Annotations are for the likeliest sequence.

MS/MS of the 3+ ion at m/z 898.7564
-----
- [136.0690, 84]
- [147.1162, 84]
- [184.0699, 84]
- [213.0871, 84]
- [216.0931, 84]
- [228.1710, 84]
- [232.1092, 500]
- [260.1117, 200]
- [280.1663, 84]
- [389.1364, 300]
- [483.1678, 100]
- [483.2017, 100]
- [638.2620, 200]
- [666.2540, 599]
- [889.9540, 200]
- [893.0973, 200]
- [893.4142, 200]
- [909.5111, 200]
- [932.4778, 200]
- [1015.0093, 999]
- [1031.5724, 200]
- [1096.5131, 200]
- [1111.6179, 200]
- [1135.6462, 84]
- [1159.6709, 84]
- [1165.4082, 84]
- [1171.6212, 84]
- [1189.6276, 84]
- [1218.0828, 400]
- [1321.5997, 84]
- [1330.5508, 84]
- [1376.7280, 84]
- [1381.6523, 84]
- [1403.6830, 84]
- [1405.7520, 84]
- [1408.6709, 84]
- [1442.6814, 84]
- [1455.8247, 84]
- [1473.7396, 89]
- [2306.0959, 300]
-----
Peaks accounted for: y(8) 932.48, y(9) +V 1031.57, y(13) 1455.82, y(18)++ 1015.01, y(20) +NY 2306.10, y(21)++ +E 1218.08, b(5) 666.25, y(2)-H2O 228.17, a(2) 232.11, a(5) 638.26, prec-NH3+++ 893.10, internal PD 213.09
Ranking:
1. C(cam)VENYPDSNC(cam)PTLLVYHDTAVVK (90%)
PTMs: carbamidomethylation on C1 and carbamidomethylation on C10 | Chemical formula: C117H180N30O39S2 | Calculated monoisotopic mass: 2693.2465 Da | Precursor error: +0.3 ppm | Matched intensity: 54% | Measured neutral mass: 2693.247 Da | Order not shown by the fragments: C1-V2, N4-Y5, P6-C10, P11-L14, Y16-K23

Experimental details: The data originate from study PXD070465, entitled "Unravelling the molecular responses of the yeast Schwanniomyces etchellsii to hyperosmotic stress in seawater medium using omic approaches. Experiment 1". Experimental condition: organism: Schwanniomyces etchellsii; strain: CECT 11406; material: yeast cells. For digestion, trypsin was used. The measurements were made on TripleTOF 6600+.